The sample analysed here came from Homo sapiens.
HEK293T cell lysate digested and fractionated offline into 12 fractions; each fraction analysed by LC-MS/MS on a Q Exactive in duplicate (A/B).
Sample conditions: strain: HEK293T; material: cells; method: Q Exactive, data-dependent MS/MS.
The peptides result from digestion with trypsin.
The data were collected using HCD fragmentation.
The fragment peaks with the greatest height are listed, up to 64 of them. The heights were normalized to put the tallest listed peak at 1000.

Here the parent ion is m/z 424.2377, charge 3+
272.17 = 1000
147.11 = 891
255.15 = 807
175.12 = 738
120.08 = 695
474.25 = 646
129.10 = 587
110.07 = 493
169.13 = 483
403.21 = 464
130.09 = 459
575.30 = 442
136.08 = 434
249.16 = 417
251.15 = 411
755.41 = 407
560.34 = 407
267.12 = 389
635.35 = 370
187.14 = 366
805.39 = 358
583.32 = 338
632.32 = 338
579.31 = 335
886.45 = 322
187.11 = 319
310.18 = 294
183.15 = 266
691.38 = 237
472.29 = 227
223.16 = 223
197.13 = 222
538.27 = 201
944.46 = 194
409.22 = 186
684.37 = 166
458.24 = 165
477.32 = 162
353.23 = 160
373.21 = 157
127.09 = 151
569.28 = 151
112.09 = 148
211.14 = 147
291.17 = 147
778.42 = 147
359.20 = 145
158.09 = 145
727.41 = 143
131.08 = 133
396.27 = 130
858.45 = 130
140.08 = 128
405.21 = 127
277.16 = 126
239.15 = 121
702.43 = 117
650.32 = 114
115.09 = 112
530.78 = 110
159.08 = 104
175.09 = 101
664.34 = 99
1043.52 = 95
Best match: LPVRTETAMPR
Probability: 0.99
Lower-ranked matches: none found
Modifications: none
Mass error: +3.9 ppm
Matched intensity: 34%
Cleavages seen: 8 of 10
Taxon: Homo sapiens
Precursor neutral mass: 1269.691 Da
What each peak is:
imm R-NH3 112.09
y1-NH3 158.09
y1 175.12
a2 183.15
b2 211.14
y2-NH3 255.15
y2 272.17
PVR internal 353.23
y3 403.21
y4 474.25
y9^2+ 530.78
y5 575.30
y10^2+ 579.31
PVRTE internal 583.32
PVRTET internal 684.37
y7 805.39
y8-NH3 944.46